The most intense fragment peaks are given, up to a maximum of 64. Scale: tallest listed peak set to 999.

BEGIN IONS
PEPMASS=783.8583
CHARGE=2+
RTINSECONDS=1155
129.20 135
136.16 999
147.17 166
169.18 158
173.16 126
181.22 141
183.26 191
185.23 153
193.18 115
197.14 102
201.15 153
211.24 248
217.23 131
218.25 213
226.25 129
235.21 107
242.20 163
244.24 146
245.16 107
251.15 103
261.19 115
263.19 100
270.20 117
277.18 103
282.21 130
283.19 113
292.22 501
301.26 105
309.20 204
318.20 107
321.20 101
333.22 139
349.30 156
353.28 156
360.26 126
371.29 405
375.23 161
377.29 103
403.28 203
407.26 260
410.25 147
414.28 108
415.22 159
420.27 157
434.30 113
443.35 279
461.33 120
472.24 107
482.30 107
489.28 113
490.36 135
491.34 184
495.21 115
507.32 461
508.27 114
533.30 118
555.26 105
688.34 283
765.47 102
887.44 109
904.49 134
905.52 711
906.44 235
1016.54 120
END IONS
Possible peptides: {"AGYQLEPGMEGTN(deam)AK": "95%"}
Modified residues: deamidation on N13; Chemical formula: C66H103N17O25S; Theoretical neutral mass: 1565.7032 Da; Precursor mass error: -0.7 ppm; Bond coverage: 9 of 14; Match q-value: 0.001; Source protein: Fibrillin-2 (LOC724421, A0A7M7MVC3); Protein positions: 191-205; Organism: Apis mellifera; Precursor neutral mass: 1565.702 Da; Order not shown by the fragments: A1-Y3, P7-E10
Matched peaks:
| m/z | ion |
|---|---|
| 136.16 | immonium Y |
| 905.52 | y9 |
| 292.22 | b3 |
| 906.44 | y9 M+1 |
| 218.25 | y2 |
| 403.28 | b4-NH3 |
| 491.34 | y5 |
| 147.17 | y1 |
| 420.27 | b4 |
| 201.15 | y2-NH3 |
| 333.22 | y3 |
| 129.20 | b2 or y1-H2O |
| 1016.54 | y10-H2O |
| 533.30 | b5 |
| 434.30 | y4 |
| 887.44 | y9-H2O |

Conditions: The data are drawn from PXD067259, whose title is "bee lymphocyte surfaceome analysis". Organism(s): Apis mellifera. The study maps the cell surface proteome (surfaceome) of honey bee hemocytes to catalogue proteins that mediate immune cell interactions. Hemocytes were shaved with trypsin to release surface peptides, which were analysed by shotgun proteomics alongside transcriptomics. Conditions of this sample: material: hemocytes; extract: cell-surface tryptic shaving peptides. The proteins had been digested by trypsin. Peptides were fragmented with HCD and the spectra were recorded on Orbitrap Exploris 240. Low-resolution MS/MS; allow 0.5 m/z on fragment masses.